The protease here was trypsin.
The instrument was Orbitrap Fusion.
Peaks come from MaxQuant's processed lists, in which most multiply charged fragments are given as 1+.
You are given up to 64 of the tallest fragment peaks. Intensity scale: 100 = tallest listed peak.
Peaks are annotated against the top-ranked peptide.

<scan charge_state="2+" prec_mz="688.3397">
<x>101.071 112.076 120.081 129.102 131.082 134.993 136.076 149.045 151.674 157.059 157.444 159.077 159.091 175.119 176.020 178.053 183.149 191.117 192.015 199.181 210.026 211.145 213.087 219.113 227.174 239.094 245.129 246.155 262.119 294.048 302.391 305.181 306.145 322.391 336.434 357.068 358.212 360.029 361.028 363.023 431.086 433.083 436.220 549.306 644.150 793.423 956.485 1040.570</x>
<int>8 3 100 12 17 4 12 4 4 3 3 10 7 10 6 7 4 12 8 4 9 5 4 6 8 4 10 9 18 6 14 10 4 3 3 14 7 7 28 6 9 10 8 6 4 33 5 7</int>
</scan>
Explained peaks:
* 305.181 = y3
* 436.220 = y4
* 549.306 = y5
* 793.423 = y7
* 956.485 = y8
* 159.077 = b2
* 306.145 = b3
* 129.102 = y1-H2O
* 131.082 = a2
* 191.117 = int. AF-CO
* 219.113 = int. AF
* 245.129 = int. PF
* 262.119 = int. FN
* 358.212 = int. PFL
* 120.081 = F immonium
* 136.076 = Y immonium
Proposed sequence: SAFNYPFLMGTK
Certainty: confident
Modified residues: none
Mass error: +0.5 ppm
Share of listed intensity explained: 54%
Cleavages seen: 7 of 11
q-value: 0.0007
Order not fixed by the main ion series: S1-A2, P6-F7, G10-K12